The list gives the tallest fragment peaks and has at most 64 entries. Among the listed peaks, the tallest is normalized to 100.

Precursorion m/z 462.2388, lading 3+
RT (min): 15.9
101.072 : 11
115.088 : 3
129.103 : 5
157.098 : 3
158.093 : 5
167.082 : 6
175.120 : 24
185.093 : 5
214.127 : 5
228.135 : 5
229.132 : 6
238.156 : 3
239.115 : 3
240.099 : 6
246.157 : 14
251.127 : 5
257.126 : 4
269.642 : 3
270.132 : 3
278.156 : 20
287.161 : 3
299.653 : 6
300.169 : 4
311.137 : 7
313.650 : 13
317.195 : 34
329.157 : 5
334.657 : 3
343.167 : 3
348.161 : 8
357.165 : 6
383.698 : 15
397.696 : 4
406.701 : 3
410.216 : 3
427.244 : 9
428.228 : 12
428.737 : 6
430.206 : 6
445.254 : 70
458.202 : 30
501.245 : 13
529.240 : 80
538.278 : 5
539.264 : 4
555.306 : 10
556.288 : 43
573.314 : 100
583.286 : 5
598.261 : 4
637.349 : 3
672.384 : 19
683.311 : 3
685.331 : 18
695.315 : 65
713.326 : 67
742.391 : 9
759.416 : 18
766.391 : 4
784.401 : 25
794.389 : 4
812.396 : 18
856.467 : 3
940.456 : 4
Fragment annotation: 101.07 (imm. Q); 157.10 (internal-PS-CO); 158.09 (y1-NH3); 167.08 (internal-PS-H2O); 175.12 (y1); 185.09 (internal-PS); 228.14 (internal-VQ); 229.13 (y2-NH3); 246.16 (y2); 257.13 (internal-QQ); 287.16 (y5++); 300.17 (y3-NH3); 313.65 (b6++); 317.20 (y3); 329.16 (b3); 348.16 (b7-H2O++); 357.17 (b7++); 397.70 (b8-H2O++); 406.70 (b8++); 427.24 (y4-H2O); 428.23 (y4-NH3); 428.74 (y8++); 430.21 (a4); 445.25 (y4); 458.20 (b4); 501.25 (a5); 529.24 (b5); 556.29 (y5-NH3); 573.31 (y5); 672.38 (y6); 685.33 (a7); 695.32 (b7-H2O); 713.33 (b7); 742.39 (y7-NH3); 759.42 (y7); 784.40 (a8); 794.39 (b8-H2O); 812.40 (b8); 856.47 (y8); 940.46 (b9)
Plausible peptides: {"GRDEAPSVQQAAR": "secure"}
Mods: none | Molecular formula: C55H93N21O21 | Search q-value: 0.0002 | Order taken from the database: G1-D3

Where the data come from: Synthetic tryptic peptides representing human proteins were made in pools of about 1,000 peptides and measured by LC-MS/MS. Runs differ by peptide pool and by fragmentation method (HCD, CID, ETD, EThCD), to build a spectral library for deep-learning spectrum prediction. Recorded for this sample: run type: standard; material: synthetic tryptic peptide pool. The spectra come from Orbitrap Fusion ETD, and fragmentation was by HCD. These are synthetic peptides, not a digest.